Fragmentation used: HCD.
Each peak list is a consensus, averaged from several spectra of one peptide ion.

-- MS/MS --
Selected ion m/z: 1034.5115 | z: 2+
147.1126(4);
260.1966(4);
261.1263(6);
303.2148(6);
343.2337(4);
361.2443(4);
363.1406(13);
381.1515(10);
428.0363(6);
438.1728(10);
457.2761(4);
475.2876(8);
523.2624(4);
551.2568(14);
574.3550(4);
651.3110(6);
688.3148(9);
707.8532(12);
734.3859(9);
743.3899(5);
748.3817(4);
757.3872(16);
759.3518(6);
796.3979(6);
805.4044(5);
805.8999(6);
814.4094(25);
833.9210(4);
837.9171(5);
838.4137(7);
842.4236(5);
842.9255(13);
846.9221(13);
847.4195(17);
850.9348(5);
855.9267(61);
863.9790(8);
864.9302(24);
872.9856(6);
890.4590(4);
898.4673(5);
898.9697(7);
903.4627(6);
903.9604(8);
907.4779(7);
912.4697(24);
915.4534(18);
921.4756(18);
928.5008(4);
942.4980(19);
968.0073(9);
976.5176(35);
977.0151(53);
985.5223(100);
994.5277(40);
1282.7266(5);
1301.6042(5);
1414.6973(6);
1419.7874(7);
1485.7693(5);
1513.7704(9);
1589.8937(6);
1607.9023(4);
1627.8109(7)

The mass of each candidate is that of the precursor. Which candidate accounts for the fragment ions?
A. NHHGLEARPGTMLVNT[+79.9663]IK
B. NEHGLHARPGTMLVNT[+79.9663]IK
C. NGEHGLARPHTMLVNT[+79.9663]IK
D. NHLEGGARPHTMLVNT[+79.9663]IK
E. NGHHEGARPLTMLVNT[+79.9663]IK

Option: B; peptide: NEHGLHARPGTMLVNT[+79.9663]IK.

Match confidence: near certain
Matched peaks: 147.1126: y1; 260.1966: y2; 343.2337: y3-H3PO4; 363.1406: b3-H2O; 381.1515: b3; 438.1728: b4; 457.2761: y4-H3PO4; 523.2624: a5; 551.2568: b5; 651.3110: b12^2; 688.3148: b6; 707.8532: b13^2; 748.3817: b14-H2O^2; 757.3872: b14^2; 759.3518: b7; 805.4044: b15-H2O^2; 805.8999: b15-NH3^2; 814.4094: b15^2; 855.9267: b16-H3PO4^2; 863.9790: y16-H3PO4^2; 903.9604: y16-H2O^2; 912.4697: b17-H3PO4^2; 915.4534: b8; 928.5008: y17-H3PO4^2; 985.5223: precursor-H3PO4^2; 1282.7266: y12-H3PO4; 1301.6042: b12; 1414.6973: b13; 1419.7874: y13-H3PO4; 1485.7693: a14; 1513.7704: b14; 1589.8937: y15-H3PO4; 1627.8109: b15